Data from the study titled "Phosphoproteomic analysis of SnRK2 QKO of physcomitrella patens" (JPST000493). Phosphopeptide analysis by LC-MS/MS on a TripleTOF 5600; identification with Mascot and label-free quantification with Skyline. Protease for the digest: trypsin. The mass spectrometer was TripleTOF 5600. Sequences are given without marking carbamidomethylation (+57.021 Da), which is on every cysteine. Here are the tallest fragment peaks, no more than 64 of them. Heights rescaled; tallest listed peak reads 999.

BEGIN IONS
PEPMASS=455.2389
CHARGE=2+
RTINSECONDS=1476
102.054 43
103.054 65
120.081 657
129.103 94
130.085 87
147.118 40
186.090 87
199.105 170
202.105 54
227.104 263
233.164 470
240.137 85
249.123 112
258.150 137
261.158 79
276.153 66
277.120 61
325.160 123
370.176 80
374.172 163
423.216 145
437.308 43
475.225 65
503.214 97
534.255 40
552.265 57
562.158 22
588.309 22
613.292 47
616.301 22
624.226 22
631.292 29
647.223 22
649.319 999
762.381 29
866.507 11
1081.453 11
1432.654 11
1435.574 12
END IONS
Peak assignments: y_2 at 276.153, y_3 at 423.216, y_4 at 552.265, y_5 at 649.319, y_5^2+ at 325.160, b_2 at 261.158, y_1-18 at 129.103, y_1-17 at 130.085, y_2-18 at 258.150, y_4-18 at 534.255, y_5-18 at 631.292, b_5-18 at 616.301, a_2 at 233.164, Imm-E at 102.054, Imm-F at 120.081
Leading candidate: FLPEFEK (95%)
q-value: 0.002; Measured neutral mass: 908.463 Da